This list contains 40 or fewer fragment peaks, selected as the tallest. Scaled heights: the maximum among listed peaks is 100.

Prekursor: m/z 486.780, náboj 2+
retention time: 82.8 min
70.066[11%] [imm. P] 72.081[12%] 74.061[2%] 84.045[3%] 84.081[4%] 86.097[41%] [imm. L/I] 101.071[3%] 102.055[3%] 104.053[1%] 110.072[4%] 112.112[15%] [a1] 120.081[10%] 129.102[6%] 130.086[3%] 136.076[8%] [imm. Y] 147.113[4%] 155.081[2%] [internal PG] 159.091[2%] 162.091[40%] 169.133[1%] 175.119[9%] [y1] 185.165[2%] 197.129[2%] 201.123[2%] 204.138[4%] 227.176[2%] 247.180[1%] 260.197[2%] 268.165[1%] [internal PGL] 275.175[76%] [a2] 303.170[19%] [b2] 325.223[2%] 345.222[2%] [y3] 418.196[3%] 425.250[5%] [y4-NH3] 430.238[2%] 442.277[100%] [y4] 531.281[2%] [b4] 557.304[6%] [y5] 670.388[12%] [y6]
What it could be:
1. [+26.0157]-LYLDPGLR	85%
Theoretical neutral mass: 971.5440 Da
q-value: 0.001
Species: Homo sapiens
Precursor neutral mass: 971.545 Da
Residues the ladder does not order: L1-Y2, G6-L7

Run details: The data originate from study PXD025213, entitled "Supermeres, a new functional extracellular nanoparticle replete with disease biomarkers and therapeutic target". The sample was sourced from Homo sapiens. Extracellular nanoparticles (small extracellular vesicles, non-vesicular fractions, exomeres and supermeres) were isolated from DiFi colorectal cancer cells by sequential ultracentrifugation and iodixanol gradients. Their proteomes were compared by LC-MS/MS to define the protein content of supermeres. The protein sample was treated with trypsin for digestion. Spectra were acquired by HCD fragmentation; the instrument was Q Exactive Plus.